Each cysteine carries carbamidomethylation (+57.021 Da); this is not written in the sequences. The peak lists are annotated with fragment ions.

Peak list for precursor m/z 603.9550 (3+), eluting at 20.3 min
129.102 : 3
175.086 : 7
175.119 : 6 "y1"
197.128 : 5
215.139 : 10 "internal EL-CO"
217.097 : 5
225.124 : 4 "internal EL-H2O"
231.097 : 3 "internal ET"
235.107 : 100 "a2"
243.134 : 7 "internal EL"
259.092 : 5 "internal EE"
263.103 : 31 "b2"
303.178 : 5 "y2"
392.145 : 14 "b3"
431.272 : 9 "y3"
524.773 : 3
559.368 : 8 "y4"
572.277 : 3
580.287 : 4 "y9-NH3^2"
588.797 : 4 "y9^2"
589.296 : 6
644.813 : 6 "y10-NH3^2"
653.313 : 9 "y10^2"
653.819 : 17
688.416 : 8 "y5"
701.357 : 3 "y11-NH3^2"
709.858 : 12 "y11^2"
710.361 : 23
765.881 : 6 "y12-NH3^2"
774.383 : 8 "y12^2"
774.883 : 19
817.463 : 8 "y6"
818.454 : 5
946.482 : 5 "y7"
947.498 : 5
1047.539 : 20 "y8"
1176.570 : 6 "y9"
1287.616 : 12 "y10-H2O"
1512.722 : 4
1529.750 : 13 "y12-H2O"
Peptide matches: {"DFELEETEEEKKQR": 0.99}
Modified residues: none
Molecular formula: C76H120N20O31
Monoisotopic mass: 1808.8428 Da
Error: +0.2 ppm
Intensity explained: 76%
Cleavages seen: 12 of 13
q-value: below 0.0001
From protein: Histidine kinase/HSP90-like ATPase domain-containing protein (SMACR_04445, A0A8S8ZWW4)
Observed mass: 1808.843 Da
Order not shown by the fragments: D1-F2

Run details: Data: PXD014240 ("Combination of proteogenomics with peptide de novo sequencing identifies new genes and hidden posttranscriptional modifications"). The sample was obtained from Sordaria macrospora. Conditions of this sample: strain: R19027 (wild type); genotype: wild type; genome: PRJNA391581; material: mycelium; time: 7 days; medium: BMM liquid medium; method: trypsin digestion, pH 8. The protein sample was treated with trypsin for digestion.